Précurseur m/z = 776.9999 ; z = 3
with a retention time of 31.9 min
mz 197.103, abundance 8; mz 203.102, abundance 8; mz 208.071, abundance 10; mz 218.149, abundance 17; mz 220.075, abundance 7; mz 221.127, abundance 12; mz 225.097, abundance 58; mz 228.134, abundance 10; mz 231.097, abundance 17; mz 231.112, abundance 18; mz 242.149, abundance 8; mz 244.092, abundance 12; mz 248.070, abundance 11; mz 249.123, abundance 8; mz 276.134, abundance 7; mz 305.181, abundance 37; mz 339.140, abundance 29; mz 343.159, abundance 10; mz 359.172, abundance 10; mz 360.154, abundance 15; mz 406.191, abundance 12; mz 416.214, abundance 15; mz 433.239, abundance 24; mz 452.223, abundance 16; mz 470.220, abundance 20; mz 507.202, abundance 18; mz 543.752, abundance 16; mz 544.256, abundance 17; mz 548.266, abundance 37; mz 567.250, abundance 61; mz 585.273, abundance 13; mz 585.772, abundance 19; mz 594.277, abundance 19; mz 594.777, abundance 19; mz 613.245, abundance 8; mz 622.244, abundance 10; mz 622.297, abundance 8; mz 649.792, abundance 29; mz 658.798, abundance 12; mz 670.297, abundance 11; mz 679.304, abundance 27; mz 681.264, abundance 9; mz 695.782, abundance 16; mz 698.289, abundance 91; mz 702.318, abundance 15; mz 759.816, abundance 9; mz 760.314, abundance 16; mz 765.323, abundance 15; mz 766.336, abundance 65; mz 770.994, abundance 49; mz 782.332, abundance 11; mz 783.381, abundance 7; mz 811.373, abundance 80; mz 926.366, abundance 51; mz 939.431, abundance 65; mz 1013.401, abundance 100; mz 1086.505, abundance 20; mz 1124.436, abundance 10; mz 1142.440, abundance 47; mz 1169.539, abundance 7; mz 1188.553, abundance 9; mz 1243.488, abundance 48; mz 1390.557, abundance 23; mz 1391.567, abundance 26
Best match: SHNLDMIQFTESC[Carbamidomethyl]SMDQSAK (99%)
PTMs: carbamidomethylation on C13
Theoretical neutral mass: 2327.9821 Da
Precursor mass error: -1.8 ppm
Explained intensity: 97%
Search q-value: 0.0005
Fragment ions: 218.149 [y_2] | 305.181 [y_3] | 433.239 [y_4] | 548.266 [y_5] | 679.304 [y_6] | 766.336 [y_7] | 926.366 [y_8] | 1013.401 [y_9] | 507.202 [y_9++] | 1142.440 [y_10] | 1243.488 [y_11] | 622.244 [y_11++] | 1390.557 [y_12] | 695.782 [y_12++] | 759.816 [y_13++] | 225.097 [b_2] | 339.140 [b_3] | 452.223 [b_4] | 567.250 [b_5] | 698.289 [b_6] | 811.373 [b_7] | 406.191 [b_7++] | 939.431 [b_8] | 470.220 [b_8++] | 1086.505 [b_9] | 543.752 [b_9++] | 594.277 [b_10++] | 658.798 [b_11++] | 702.318 [b_12++] | 782.332 [b_13++] | 416.214 [y_4-NH3] | 1124.436 [y_10-H2O] | 613.245 [y_11-H2O++] | 681.264 [b_6-NH3] | 1169.539 [b_10-H2O] | 585.273 [b_10-H2O++] | 649.792 [b_11-H2O++] | 197.103 [a_2] | 670.297 [a_6] | 783.381 [a_7] | 770.994 [precursor-H2O+++] | 203.102 [internal-TE-CO] | 220.075 [internal-SC[Carbamidomethyl]-CO] | 221.127 [internal-FT-CO] | 228.134 [internal-NL] | 231.097 [internal-TE] | 231.112 [internal-FT-H2O] | 242.149 [internal-IQ] | 244.092 [internal-DQ] | 248.070 [internal-SC[Carbamidomethyl]] | 249.123 [internal-FT] | 276.134 [internal-QF] | 343.159 [internal-NLD] | 360.154 [internal-LDM] | 544.256 [b_9++ isotope] | 585.772 [b_10-H2O++ isotope] | 594.777 [b_10++ isotope] | 760.314 [y_13++ isotope] | 1391.567 [y_12 isotope]

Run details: Enzyme used for proteolysis: trypsin. The fragmentation method was HCD.